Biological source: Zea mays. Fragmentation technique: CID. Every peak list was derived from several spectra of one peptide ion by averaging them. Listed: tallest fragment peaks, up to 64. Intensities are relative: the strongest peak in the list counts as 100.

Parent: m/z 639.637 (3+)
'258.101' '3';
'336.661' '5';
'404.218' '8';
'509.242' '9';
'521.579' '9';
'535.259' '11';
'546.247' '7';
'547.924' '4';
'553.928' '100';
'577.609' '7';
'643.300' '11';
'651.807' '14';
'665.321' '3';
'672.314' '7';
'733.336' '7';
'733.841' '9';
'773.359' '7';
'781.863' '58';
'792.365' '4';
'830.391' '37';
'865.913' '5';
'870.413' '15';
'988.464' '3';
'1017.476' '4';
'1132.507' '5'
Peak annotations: 258.10 [b3]; 336.66 [y6++]; 404.22 [y4]; 509.24 [y9++]; 535.26 [y5]; 546.25 [internal-PYGID]; 553.93 [y15+++]; 577.61 [y16+++]; 643.30 [y12-NH3++]; 651.81 [y12++]; 733.34 [y13++]; 733.84 [y13++ isotope]; 773.36 [y7]; 781.86 [y14++]; 830.39 [y15++]; 865.91 [y16++]; 870.41 [y8]; 1017.48 [y9]; 1132.51 [y10]
Matches: {"ADAPPYGIDFPTHMATGR": "near certain"}
Mods: none; Calculated monoisotopic mass: 1915.8887 Da; Bond coverage: 12 of 17; Stretches of unproven order: A1-D2, G7-I8, A15-R18